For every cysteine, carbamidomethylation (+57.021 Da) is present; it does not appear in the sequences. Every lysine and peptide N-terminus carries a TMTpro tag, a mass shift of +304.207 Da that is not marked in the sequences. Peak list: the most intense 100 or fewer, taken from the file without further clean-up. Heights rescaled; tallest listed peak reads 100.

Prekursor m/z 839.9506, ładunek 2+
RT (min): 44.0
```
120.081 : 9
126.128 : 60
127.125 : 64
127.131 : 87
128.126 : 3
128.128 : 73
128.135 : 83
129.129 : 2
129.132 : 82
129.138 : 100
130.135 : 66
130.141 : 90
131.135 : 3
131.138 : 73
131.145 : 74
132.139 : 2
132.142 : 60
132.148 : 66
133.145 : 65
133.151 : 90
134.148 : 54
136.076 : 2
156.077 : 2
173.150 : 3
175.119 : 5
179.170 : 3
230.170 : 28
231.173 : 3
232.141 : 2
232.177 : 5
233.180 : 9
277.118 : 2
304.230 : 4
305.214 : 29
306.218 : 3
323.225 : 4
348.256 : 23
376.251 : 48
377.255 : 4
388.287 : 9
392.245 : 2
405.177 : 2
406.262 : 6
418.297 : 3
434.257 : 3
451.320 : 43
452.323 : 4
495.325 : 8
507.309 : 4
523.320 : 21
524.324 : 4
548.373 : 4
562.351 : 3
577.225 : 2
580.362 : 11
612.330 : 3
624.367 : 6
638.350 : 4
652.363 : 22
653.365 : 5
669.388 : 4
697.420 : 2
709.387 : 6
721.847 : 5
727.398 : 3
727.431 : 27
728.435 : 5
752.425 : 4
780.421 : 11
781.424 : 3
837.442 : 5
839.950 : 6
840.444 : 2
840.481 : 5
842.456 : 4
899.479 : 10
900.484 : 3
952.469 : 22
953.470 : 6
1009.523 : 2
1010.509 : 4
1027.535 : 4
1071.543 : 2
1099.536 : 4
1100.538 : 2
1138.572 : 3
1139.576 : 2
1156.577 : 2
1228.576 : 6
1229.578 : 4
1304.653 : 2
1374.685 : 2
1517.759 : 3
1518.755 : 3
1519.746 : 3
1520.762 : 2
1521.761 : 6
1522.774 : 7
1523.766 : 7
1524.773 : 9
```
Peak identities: 451.320 = y1, 580.362 = y2, 727.431 = y3, 842.456 = y4, 899.479 = y5, 1027.535 = y6, 1156.577 = y7, 376.251 = b1, 523.320 = b2, 652.363 = b3, 780.421 = b4, 837.442 = b5, 952.469 = b6, 1099.536 = b7, 1228.576 = b8, 562.351 = y2-H2O, 1009.523 = y6-H2O, 1010.509 = y6-NH3, 1138.572 = y7-H2O, 348.256 = a1, 495.325 = a2, 624.367 = a3, 752.425 = a4, 1071.543 = a7, 839.950 = prec^2+, 277.118 = int FE, 405.177 = int FEQ, 120.081 = imm F, 305.214 = whole tag, 126.128 = reporter ion, 127.125 = reporter ion, 127.131 = reporter ion, 128.126 = reporter ion, 128.128 = reporter ion, 128.135 = reporter ion, 129.129 = reporter ion, 129.132 = reporter ion, 129.138 = reporter ion, 130.135 = reporter ion, 130.141 = reporter ion, 131.135 = reporter ion, 131.138 = reporter ion, 131.145 = reporter ion, 132.139 = reporter ion, 132.142 = reporter ion, 132.148 = reporter ion, 133.145 = reporter ion, 133.151 = reporter ion, 134.148 = reporter ion, 306.218 = whole tag 13C, 377.255 = b1 13C, 452.323 = y1 13C, 524.324 = b2 13C, 653.365 = b3 13C, 728.435 = y3 13C, 781.424 = b4 13C, 840.444 = prec^2+ 13C, 900.484 = y5 13C, 953.470 = b6 13C, 1100.538 = b7 13C, 1139.576 = y7-H2O 13C, 1229.578 = b8 13C
First choice: AFEQGDFEK
Reliability: secure, 99%
Precursor mass error: +0.4 ppm
Cleavages seen: 8 of 8
Protein: Iron-sulfur cluster co-chaperone protein HscB (Hscb, D3ZME7)
Precursor neutral mass: 1677.887 Da

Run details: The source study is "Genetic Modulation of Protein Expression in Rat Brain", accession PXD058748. The origin of the sample is Rattus norvegicus. Conditions of this sample: material: whole brain. Digestion enzyme: trypsin. Peptides were fragmented with HCD and the spectra were recorded on Orbitrap Fusion.